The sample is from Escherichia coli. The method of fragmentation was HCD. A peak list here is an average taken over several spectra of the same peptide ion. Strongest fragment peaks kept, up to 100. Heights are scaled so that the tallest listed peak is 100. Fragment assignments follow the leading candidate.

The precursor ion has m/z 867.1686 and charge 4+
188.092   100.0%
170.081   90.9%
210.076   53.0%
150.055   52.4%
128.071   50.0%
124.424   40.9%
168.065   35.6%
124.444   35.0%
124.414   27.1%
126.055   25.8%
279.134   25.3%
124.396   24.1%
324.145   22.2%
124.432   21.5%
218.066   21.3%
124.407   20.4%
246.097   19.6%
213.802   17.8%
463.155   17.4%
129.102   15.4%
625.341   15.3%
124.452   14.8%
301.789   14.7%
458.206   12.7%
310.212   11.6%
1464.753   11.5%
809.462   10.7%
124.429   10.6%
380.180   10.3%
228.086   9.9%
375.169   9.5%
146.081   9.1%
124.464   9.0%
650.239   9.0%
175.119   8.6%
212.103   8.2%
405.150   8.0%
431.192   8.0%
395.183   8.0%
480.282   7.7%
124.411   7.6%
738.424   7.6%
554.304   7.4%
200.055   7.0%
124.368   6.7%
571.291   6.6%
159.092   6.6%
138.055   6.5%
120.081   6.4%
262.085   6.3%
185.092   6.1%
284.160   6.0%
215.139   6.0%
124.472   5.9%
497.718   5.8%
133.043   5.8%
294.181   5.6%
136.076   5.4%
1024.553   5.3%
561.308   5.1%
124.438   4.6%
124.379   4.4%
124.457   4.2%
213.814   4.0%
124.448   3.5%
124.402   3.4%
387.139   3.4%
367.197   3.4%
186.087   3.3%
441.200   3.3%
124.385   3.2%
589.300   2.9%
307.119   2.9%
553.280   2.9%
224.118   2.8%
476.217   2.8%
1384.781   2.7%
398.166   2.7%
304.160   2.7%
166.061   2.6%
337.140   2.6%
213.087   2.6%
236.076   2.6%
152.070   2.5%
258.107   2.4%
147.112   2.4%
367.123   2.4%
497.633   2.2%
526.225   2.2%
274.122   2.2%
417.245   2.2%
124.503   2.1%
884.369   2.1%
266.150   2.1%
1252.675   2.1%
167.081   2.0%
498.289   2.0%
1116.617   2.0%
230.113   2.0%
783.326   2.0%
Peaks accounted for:
175.119 → y1 +R
304.160 → y2 +E
417.245 → y3 +I
554.304 → y4 +H
625.341 → y5 +A
738.424 → y6 +I
809.462 → y7 +A
1024.553 → y9 +SQ
1252.675 → y11 +LD
1464.753 → y13 +PD
324.145 → b2 +WH
395.183 → b3 +A
526.225 → b4 +M
783.326 → b6 +EQ
884.369 → b7 +T
133.043 → immonium C(cam)
159.092 → immonium W
Best match: WHAMEQTVTTC(cam)EGQTIKPDLDSQAIAHIER [high]
Chemical formula: C147H233N43O50S2 | Protein's organism: Escherichia coli | Residues whose order the peaks leave open: W1-H2, E5-Q6, V8-K17, P18-D19, L20-D21, S22-Q23